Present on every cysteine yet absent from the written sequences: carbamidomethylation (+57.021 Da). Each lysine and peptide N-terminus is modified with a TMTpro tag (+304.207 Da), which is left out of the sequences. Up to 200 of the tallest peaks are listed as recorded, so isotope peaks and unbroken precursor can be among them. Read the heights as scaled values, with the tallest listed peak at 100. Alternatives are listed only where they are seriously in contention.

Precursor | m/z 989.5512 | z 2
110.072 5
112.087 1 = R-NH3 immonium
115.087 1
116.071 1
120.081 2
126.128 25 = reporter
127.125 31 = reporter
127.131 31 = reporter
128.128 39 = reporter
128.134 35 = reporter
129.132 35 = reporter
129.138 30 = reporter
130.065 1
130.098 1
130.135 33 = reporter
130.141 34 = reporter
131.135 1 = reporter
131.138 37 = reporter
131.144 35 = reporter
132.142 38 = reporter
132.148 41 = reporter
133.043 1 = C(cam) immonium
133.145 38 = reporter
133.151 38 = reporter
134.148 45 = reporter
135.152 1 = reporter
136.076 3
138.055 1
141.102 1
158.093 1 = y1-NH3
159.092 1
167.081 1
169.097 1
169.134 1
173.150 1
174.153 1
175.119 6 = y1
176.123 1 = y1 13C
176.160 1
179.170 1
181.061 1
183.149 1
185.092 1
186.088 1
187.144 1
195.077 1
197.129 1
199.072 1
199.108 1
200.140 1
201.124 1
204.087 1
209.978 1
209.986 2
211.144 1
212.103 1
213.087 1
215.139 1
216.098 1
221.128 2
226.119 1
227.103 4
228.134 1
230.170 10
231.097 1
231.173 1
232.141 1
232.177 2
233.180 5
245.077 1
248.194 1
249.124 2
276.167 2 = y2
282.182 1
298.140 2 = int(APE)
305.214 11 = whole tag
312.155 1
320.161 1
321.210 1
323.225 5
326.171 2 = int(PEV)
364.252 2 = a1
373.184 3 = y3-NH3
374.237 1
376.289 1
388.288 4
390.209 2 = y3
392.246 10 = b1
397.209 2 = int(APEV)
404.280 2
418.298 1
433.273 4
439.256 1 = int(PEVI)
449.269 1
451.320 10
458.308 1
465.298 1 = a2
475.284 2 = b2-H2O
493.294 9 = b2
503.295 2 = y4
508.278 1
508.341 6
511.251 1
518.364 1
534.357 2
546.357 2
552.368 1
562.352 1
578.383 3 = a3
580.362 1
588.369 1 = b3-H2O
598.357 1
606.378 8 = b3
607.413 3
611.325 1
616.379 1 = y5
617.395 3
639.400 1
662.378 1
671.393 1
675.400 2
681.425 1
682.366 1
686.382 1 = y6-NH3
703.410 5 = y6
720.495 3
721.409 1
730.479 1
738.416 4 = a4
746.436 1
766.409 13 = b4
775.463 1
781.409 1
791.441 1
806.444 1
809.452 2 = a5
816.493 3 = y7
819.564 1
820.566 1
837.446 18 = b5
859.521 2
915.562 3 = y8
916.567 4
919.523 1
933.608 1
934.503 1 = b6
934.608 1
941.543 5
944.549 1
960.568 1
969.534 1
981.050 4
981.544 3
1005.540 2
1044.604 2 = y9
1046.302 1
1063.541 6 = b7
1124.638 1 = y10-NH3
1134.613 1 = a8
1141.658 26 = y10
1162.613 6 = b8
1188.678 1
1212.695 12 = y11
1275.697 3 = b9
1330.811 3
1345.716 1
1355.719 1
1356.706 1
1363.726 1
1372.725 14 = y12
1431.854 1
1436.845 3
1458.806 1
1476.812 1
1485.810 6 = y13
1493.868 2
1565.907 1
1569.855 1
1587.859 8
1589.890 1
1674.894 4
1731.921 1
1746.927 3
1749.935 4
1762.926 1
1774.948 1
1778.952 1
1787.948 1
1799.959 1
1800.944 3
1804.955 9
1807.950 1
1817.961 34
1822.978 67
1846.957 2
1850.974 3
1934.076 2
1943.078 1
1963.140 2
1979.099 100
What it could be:
  STLCAPEVISLINTR [confident, 99%]
Chemical formula: C79[13C]7H149N21[15N]2O27S; Monoisotopic mass: 1977.0890 Da; Precursor mass error: -0.6 ppm; Intensity explained: 64%; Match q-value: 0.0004; Protein: FAS-associated factor 2 (LOC103064084, A0A9F2WJP4); Measured neutral mass: 1977.088 Da

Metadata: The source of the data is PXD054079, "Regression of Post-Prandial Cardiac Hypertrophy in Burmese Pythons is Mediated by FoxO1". The sample analysed here came from Python bivittatus. Sample details: material: heart ventricle tissue; mixed: pooled feeding timepoints (TMT multiplex). The digestion used trypsin. The instrument was Q Exactive HF-X. The peak lists were processed by MaxQuant, which moves fragments of known charge to their 1+ m/z.